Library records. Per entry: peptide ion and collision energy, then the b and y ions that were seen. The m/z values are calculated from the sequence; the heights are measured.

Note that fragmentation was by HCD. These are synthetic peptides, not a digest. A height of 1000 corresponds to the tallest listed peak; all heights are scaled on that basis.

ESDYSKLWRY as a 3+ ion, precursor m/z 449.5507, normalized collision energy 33
182.081	182 = y1
217.082	7 = b2
319.176	11 = y4 2+
332.109	6 = b3
338.182	122 = y2
383.224	182 = y5 2+
426.740	444 = y6 2+
508.272	344 = y7 2+
524.262	727 = y3
565.785	278 = y8 2+
609.301	162 = y9 2+
637.346	1000 = y4
765.441	193 = y5
852.473	311 = y6
1015.536	19 = y7

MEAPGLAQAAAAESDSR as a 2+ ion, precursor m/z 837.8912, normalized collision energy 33
175.119	42 = y1
261.090	364 = b2
262.151	457 = y2
332.127	168 = b3
377.178	21 = y3
429.180	11 = b4
464.210	124 = y4
486.202	32 = b5
503.233	10 = y10 2+
593.253	105 = y5
599.286	95 = b6
664.290	225 = y6
670.323	57 = b7
672.331	1000 = y14 2+
707.850	202 = y15 2+
735.327	306 = y7
798.381	28 = b8
806.364	448 = y8
869.419	31 = b9
877.401	566 = y9
940.456	13 = b10
1005.460	530 = y10
1011.493	11 = b11
1076.497	653 = y11
1082.530	69 = b12
1189.581	90 = y12
1246.602	186 = y13
1343.655	340 = y14
1414.692	64 = y15
1543.735	12 = y16

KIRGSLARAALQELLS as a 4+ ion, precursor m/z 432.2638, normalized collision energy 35
106.050	230 = y1
219.134	53 = y2
328.216	4 = b6 2+
342.217	15 = b10 3+
379.912	64 = b11 3+
398.287	9 = b3
422.598	90 = b12 3+
441.785	11 = b8 2+
465.612	19 = b13 3+
477.304	5 = b9 2+
512.822	70 = b10 2+
542.341	3 = b5
569.364	376 = b11 2+
633.394	472 = b12 2+
697.915	1000 = b13 2+
754.457	104 = b14 2+

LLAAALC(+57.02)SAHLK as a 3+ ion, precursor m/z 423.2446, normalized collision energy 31
147.113	216 = y1
227.175	346 = b2
260.197	139 = y2
298.213	55 = b3
358.181	179 = y6 2+
369.250	51 = b4
397.256	150 = y3
414.723	312 = y7 2+
440.287	84 = b5
450.242	242 = y8 2+
468.293	79 = y4
485.761	187 = y9 2+
521.279	140 = y10 2+
555.325	452 = y5
577.821	48 = y11 2+
715.356	1000 = y6
828.440	461 = y7
899.477	395 = y8
970.514	141 = y9
1041.551	41 = y10

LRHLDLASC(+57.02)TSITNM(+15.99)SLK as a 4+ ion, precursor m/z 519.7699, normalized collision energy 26
147.113	79 = y1
270.192	15 = b2
318.185	112 = b5 2+
347.229	20 = y3
355.181	109 = y6 2+
374.727	106 = b6 2+
407.251	23 = b3
410.245	282 = b7 2+
411.723	99 = y7 2+
453.761	217 = b8 2+
490.257	58 = b13 3+
494.264	26 = y4
533.777	122 = b9 2+
584.301	118 = b10 2+
608.307	220 = y5
627.817	145 = b11 2+
635.362	124 = b5
684.359	21 = b12 2+
709.355	1000 = y6
748.446	64 = b6
819.484	102 = b7
822.439	375 = y7
906.516	84 = b8
909.471	157 = y8

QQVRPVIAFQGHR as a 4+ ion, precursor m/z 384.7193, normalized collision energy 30
156.593	80 = y2 2+
175.119	484 = y1
185.103	131 = y3 2+
249.133	37 = y4 2+
256.651	9 = b4 2+
257.124	34 = b2
312.178	182 = y2
322.667	163 = y5 2+
354.711	12 = b6 2+
358.185	142 = y6 2+
369.199	1000 = y3
394.228	42 = y10 3+
411.253	28 = b7 2+
414.727	43 = y7 2+
446.772	14 = b8 2+
497.258	635 = y4
512.294	15 = b4
644.326	397 = y5
708.415	13 = b6
715.363	383 = y6
821.499	31 = b7
828.448	97 = y7
892.536	52 = b8
927.516	13 = y8

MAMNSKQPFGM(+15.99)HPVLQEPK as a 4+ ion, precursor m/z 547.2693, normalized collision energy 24
147.113	29 = y1
203.085	280 = b2
244.166	135 = y2
316.515	10 = y8 3+
334.125	25 = b3
396.181	39 = b7 2+
405.740	134 = y7 2+
444.707	17 = b8 2+
448.168	21 = b4
465.908	216 = y12 3+
535.200	13 = b5
547.787	1000 = y9 2+
551.292	27 = y14 3+
576.298	109 = y10 2+
580.303	75 = y15 3+
614.351	42 = y5
618.317	229 = y16 3+
649.832	68 = y11 2+
661.997	829 = y17 3+
663.295	94 = b6
680.655	58 = b18 3+
685.677	919 = y18 3+
688.799	27 = b12 2+
698.358	536 = y12 2+
762.387	28 = y13 2+
791.354	49 = b7
810.472	54 = y7
907.431	24 = b16 2+

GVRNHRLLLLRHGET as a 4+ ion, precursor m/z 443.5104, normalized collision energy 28
120.066	241 = y1
157.097	3 = b2
249.108	3 = y2
278.500	4 = b7 3+
282.654	2 = b5 2+
300.148	1 = y5 2+
313.198	3 = b3
316.195	9 = b8 3+
353.889	4 = b9 3+
356.690	3 = y6 2+
360.704	17 = b6 2+
403.247	8 = y10 3+
413.233	3 = y7 2+
417.246	10 = b7 2+
427.241	5 = b4
443.618	115 = b11 3+
448.933	5 = y11 3+
473.788	39 = b8 2+
486.948	2 = y12 3+
489.304	122 = b12 3+
508.311	269 = b13 3+
530.330	47 = b9 2+
551.325	1000 = b14 3+
564.300	2 = b5
586.872	8 = b10 2+
599.290	12 = y5
664.923	29 = b11 2+
712.374	8 = y6

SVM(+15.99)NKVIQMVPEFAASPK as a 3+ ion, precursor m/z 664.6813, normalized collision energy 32
147.113	169 = y1
187.108	186 = b2
244.166	191 = y2
331.198	77 = y3
402.235	63 = y4
423.721	289 = y8 2+
473.272	56 = y5
524.270	50 = b9 2+
620.340	151 = y6
659.347	147 = y12 2+
846.436	1000 = y8
903.468	75 = y16 2+
916.492	171 = b8
1047.533	141 = b9